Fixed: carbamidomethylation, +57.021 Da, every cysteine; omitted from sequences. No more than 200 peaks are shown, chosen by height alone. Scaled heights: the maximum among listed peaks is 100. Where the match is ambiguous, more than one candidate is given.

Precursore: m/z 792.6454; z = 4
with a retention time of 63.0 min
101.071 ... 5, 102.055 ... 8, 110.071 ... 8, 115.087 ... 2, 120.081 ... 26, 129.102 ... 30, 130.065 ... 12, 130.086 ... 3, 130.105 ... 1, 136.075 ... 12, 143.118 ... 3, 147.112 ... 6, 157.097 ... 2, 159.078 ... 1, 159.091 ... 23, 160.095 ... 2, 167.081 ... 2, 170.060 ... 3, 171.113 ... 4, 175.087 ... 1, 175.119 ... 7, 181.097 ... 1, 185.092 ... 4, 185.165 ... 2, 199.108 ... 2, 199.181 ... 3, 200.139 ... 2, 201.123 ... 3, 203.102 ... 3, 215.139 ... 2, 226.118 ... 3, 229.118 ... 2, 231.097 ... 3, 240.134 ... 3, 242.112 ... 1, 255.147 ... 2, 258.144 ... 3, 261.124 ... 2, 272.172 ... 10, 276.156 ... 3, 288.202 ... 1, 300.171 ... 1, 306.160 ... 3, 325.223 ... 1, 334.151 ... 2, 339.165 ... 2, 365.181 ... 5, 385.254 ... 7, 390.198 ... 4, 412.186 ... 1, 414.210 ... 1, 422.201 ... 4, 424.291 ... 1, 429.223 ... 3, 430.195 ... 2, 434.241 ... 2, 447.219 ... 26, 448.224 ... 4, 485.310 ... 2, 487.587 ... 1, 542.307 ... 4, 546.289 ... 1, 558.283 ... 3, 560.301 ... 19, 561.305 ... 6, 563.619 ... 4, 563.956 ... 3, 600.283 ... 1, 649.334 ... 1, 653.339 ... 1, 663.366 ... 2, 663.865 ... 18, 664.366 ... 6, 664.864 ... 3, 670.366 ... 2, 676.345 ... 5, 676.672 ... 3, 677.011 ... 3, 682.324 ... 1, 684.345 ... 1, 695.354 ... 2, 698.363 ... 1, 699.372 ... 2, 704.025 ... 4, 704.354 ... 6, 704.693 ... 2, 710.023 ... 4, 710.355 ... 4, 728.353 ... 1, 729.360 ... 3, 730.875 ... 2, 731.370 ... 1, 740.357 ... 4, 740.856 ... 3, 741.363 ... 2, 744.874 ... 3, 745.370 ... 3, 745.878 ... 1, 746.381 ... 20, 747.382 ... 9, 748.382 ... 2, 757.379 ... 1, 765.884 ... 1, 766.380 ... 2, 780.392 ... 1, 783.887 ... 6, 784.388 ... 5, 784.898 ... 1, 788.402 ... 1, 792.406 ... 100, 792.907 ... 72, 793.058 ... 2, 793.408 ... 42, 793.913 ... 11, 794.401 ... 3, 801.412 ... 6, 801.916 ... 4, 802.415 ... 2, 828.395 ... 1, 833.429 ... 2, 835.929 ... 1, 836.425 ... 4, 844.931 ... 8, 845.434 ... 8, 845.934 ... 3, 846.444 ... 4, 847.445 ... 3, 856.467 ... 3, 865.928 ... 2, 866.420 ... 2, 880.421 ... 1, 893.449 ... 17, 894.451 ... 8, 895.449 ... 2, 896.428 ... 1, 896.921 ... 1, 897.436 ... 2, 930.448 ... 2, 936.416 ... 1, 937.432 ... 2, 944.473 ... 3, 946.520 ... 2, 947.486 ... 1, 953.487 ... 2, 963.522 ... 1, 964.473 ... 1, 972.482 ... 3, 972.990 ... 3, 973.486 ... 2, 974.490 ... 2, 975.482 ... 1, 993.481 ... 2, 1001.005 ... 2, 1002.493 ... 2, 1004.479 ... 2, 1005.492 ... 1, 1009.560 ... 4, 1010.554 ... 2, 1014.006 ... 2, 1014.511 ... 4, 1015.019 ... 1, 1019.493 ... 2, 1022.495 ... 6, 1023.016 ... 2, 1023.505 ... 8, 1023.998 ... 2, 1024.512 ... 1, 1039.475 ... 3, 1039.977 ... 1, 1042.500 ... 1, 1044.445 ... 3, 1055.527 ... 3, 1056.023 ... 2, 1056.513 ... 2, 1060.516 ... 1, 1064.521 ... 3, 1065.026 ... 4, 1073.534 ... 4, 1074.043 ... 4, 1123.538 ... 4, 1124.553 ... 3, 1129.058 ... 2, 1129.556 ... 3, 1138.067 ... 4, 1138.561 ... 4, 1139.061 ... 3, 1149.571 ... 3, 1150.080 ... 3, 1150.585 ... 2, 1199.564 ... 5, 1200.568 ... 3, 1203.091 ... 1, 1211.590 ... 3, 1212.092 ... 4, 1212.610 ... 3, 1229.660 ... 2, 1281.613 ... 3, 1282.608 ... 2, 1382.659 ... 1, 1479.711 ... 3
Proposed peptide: KNWIQYKEGFGHLSPTGTTEFWLGNEK - 99%
Chemical formula: C147H211N37O42
Calculated monoisotopic mass: 3166.5512 Da
Mass error: +0.4 ppm
Share of listed intensity explained: 48%
Bond coverage: 20 of 26
Source protein: Fibrinogen gamma chain (FGG, P02679)
Stretches of unproven order: K1-W3, K7-G11
Labelled peaks:
- 101.071: Q immonium
- 102.055: E immonium
- 110.071: H immonium
- 120.081: F immonium
- 129.102: y1-H2O
- 130.086: y1-NH3
- 130.105: y1-H2O 13C
- 136.075: Y immonium
- 143.118: LG-CO internal
- 147.112: y1
- 157.097: SP-CO internal
- 159.078: TG internal
- 159.091: W immonium
- 160.095: W immonium 13C
- 167.081: SP-H2O internal
- 171.113: LG internal
- 181.097: PT-H2O internal
- 185.092: SP internal
- 199.108: PT internal
- 201.123: LS internal
- 203.102: TT internal
- 226.118: b2-NH3
- 231.097: TE internal
- 258.144: y2-H2O
- 276.156: y2
- 300.171: WI internal
- 306.160: FW-CO internal
- 334.151: FW internal
- 365.181: y6-NH3^2
- 390.198: y3
- 414.210: NWI internal
- 429.223: b3
- 430.195: y4-NH3
- 447.219: y4
- 448.224: y4 13C
- 542.307: b4
- 560.301: y5
- 561.305: y5 13C
- 563.619: b14^3
- 563.956: b14^3 13C
- 653.339: b5-NH3
- 670.366: b5
- 676.345: b11^2
- 729.360: y6-NH3
- 740.357: y13^2
- 740.856: y13^2 13C
- 741.363: y13^2 13C2
- 744.874: b12^2
- 745.370: b12^2 13C
- 745.878: b12^2 13C2
- 746.381: y6
- 747.382: y6 13C
- 748.382: y6 13C2
- 801.412: b13^2
- 801.916: b13^2 13C
- 802.415: b13^2 13C2
- 833.429: b6
- 835.929: b14-H2O^2
- 836.425: b14-NH3^2
- 844.931: b14^2
- 845.434: b14^2 13C
- 845.934: b14^2 13C2
- 893.449: y7
- 894.451: y7 13C
- 895.449: y7 13C2
- 972.482: b17^2
- 972.990: b17^2 13C
- 973.486: b17^2 13C2
- 1004.479: y8-H2O
- 1014.006: b18-H2O^2
- 1014.511: b18-NH3^2
- 1015.019: b18-NH3^2 13C
- 1022.495: y8
- 1023.016: b18^2
- 1023.505: y8 13C
- 1024.512: y8 13C2
- 1064.521: b19-H2O^2
- 1065.026: b19-H2O^2 13C
- 1073.534: b19^2
- 1074.043: b19^2 13C
- 1123.538: y9
- 1129.058: b20-H2O^2
- 1129.556: b20-H2O^2 13C
- 1138.067: b20^2
- 1138.561: b20^2 13C
- 1139.061: b20^2 13C2
- 1203.091: b21-NH3^2
- 1211.590: b21^2
- 1212.092: b21^2 13C
- 1281.613: y11
- 1282.608: y11 13C
- 1382.659: y12
- 1479.711: y13

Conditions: The sample derives from Homo sapiens. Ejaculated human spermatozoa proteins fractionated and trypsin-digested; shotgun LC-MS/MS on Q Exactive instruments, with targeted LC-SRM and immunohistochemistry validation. Experimental condition: material: ejaculated spermatozoa. The peptides come from proteins digested with trypsin. Tandem mass spectra were obtained by HCD.